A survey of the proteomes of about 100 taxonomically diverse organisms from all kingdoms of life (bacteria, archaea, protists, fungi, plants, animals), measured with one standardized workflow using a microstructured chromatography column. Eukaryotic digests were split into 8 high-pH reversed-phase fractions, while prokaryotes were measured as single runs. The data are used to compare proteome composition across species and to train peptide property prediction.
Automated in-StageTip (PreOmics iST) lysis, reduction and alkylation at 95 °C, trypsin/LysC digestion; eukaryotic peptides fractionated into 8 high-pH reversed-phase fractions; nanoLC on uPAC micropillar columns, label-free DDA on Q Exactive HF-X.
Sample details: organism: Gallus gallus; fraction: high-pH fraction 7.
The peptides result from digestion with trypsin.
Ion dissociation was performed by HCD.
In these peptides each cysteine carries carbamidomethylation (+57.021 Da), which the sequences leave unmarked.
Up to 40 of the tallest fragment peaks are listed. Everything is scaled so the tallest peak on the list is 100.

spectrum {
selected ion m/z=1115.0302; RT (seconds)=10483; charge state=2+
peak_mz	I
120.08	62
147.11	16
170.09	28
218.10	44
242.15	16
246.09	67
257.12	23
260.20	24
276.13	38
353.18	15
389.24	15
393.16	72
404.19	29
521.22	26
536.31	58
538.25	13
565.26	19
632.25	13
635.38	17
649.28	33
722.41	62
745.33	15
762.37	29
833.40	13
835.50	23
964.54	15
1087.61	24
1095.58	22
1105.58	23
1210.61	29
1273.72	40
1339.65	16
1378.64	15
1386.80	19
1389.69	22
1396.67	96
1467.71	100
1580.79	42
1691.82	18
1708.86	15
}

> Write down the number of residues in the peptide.
19 residues.

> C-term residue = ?
Lysine (K)

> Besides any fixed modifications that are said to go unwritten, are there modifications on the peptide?
No.

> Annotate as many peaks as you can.
147.11,y1 +K
260.20,y2 +L
389.24,y3 +E
536.31,y4 +F
635.38,y5 +V
722.41,y6 +S
835.50,y7 +I
964.54,y8 +E
1095.58,y9 +M
1210.61,y10 +D
1339.65,y11 +E
1396.67,y12 +G
1467.71,y13 +A
1580.79,y14 +L
1708.86,y15 +Q
246.09,b2 +NM
393.16,b3 +F
521.22,b4 +Q
649.28,b5 +Q
762.37,b6 +L
833.40,b7 +A
1691.82,y15-17
632.25,b5-17
745.33,b6-17
218.10,a2
242.15,internal-QL
257.12,internal-QQ
276.13,internal-FQ
404.19,internal-FQQ
120.08,immonium F

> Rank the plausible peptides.
1. NMFQQLAGEDMEISVFELK | confident, 99%